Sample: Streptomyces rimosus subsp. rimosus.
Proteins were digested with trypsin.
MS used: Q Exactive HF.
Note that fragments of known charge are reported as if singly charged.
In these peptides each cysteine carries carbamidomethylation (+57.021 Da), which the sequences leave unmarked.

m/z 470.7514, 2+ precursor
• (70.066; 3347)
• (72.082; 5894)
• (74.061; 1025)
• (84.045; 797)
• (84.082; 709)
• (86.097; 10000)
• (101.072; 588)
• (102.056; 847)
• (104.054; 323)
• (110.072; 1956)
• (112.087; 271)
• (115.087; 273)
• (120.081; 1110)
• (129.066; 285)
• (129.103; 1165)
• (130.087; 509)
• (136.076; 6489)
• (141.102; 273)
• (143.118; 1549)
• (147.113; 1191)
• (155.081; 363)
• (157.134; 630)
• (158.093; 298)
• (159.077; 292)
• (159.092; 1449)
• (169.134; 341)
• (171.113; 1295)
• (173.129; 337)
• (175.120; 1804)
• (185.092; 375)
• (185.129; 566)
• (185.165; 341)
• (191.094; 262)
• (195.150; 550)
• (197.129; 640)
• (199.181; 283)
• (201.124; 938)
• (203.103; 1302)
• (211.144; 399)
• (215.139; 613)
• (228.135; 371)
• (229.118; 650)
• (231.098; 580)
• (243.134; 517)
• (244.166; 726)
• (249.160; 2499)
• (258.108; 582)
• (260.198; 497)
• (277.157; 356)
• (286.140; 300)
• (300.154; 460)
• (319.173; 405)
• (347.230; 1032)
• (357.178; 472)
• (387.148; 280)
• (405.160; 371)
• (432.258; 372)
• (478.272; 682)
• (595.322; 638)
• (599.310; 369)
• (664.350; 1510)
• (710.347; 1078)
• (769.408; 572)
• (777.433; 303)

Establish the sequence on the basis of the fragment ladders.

The neutral mass of the precursor (m/z 470.7514, 2+) is 939.488 Da.

Beginning at water plus a proton (19.018), read the y ions from the C-terminus:
y1 147.113: +128.095 = K
y2 260.198: +113.085 = L/I
y3 347.230: +87.032 = S
y4 478.272: +131.042 = M
y5 664.350: +186.078 = W
y6 777.433: +113.083 = L/I
MH+ minus the last y ion: 163.06 = Y

The peptide assignment is YLWMSLK, for which the calculated mass is 939.489 Da. The masses do not tell L from I, so that choice is not read from the ladders.

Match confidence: confident
What each peak is:
- 84.08: imm. K-NH3
- 86.10: imm. L/I
- 104.05: imm. M
- 129.10: y1-H2O
- 130.09: y1-NH3
- 136.08: imm. Y
- 147.11: y1
- 159.09: imm. W
- 249.16: a2
- 260.20: y2
- 277.16: b2
- 347.23: y3
- 387.15: int WMS-H2O
- 405.16: int WMS
- 478.27: y4
- 664.35: y5
- 777.43: y6